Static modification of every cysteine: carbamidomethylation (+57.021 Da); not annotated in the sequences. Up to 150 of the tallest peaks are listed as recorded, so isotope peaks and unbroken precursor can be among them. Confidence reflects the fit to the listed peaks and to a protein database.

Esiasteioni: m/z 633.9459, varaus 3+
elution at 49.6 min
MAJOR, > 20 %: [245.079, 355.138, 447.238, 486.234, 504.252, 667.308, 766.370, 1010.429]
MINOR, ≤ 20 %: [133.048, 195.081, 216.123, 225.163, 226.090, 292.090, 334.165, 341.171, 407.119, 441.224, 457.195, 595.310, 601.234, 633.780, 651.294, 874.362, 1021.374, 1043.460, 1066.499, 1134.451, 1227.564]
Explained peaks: 447.238 -> y4, 504.252 -> y5, 667.308 -> y6, 334.165 -> y6²⁺, 766.370 -> y7, 1134.451 -> b10, 486.234 -> y5-H2O, 245.079 -> int DE
Putative peptide: AGDEIICMDEVYGGTNR
Estimated probability: 90%
Modified residues: only the fixed ones; Elemental formula: C77H122N22O30S2; Mass error: +1.1 ppm; Intensity explained: 55%; Cleavages seen: 4 of 16; Measured neutral mass: 1898.816 Da

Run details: The sample was taken from Mus musculus. Proteins were digested with trypsin. The data come from TripleTOF 5600.